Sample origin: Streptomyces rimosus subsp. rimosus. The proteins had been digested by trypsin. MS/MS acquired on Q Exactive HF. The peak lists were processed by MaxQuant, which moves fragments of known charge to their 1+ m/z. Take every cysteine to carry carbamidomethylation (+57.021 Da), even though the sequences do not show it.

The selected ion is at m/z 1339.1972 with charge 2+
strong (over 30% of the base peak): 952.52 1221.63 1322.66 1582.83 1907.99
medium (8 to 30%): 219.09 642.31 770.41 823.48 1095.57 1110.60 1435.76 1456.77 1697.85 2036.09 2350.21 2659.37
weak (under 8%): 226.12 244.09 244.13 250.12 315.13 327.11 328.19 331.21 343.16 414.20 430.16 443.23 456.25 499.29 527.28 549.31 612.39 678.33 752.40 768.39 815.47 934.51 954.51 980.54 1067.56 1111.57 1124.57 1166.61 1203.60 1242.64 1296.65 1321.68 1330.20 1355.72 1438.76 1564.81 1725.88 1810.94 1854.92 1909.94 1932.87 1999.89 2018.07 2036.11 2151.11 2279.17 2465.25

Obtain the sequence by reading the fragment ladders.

The 2+ precursor ion, m/z 1339.1972, has neutral mass 2676.380 Da.

y series (read from the C-terminus; start 19.018, water plus a proton):
y? 331.21: +312.19 = a mass that would fit R + R
y? 612.39: +281.18 = a stretch that the mass alone does not identify
y? 823.48: +211.09 = possibly N + P
y? 952.52: +129.04 = E
y? 1067.56: +115.04 = D
y? 1124.57: +57.01 = G
y? 1221.63: +97.06 = P
y? 1322.66: +101.03 = T
y? 1435.76: +113.10 = L/I
y? 1582.83: +147.07 = F
y? 1697.85: +115.02 = D
y? 1810.94: +113.09 = L/I
y? 1907.99: +97.05 = P
y? 2036.09: +128.10 = K
y? 2151.11: +115.02 = D
y? 2279.17: +128.06 = possibly Q, or A + G
y? 2350.21: +71.04 = A
y? 2465.25: +115.04 = D
Subtract the last y ion from the whole peptide (MH+): 212.14 = possibly L/I + V

b series, read from the N-terminus, beginning at a proton (1.007):
b? 328.19: +327.18 = a stretch that the mass alone does not identify
b? 456.25: +128.06 = possibly Q, or A + G
b? 527.28: +71.03 = A
b? 642.31: +115.03 = D
b? 770.41: +128.10 = K
b? 980.54: +210.13 = possibly L/I + P
b? 1095.57: +115.03 = D
b? 1242.64: +147.07 = F
b? 1355.72: +113.08 = L/I
b? 1456.77: +101.05 = T
b? 1725.88: +269.11 = a stretch that the mass alone does not identify
b? 1854.92: +129.04 = E

Joining the ladders at b 456.25 and y 2279.17: 57.03 = G

Putting the steps together: (212.14 Da)DAGADKPLDFLTPGDE(211.09 Da)(281.18 Da)(312.19 Da). This is not a full sequence. Any L could be I.

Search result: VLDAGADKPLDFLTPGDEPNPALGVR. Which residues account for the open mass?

212.14: VL, 212.152 by calculation
211.09: PN, 211.096 by calculation
281.18: PAL, 281.174 by calculation
312.19: GVR, 312.191 by calculation
The whole peptide comes to 2676.376 Da, against 2676.380 measured.

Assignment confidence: 99%
Fragment annotation:
244.09  internal DAG
244.13  internal DK
315.13  internal DAGA
328.19  b3
331.21  y3
456.25  b5
499.29  a6
527.28  b6
612.39  y6
642.31  b7
752.40  b8-H2O
770.41  b8
823.48  y8
934.51  y9-H2O
952.52  y9
980.54  b10
1067.56  y10
1095.57  b11
1111.57  y21^2
1124.57  y11
1166.61  y23-H2O^2
1221.63  y12
1242.64  b12
1322.66  y13
1330.20  precursor-H2O^2
1355.72  b13
1435.76  y14
1438.76  b14-H2O
1456.77  b14
1564.81  y15-H2O
1582.83  y15
1697.85  y16
1725.88  b17
1810.94  y17
1854.92  b18
1907.99  y18
2018.07  y19-H2O
2036.09  y19
2151.11  y20
2279.17  y22
2350.21  y23
2465.25  y24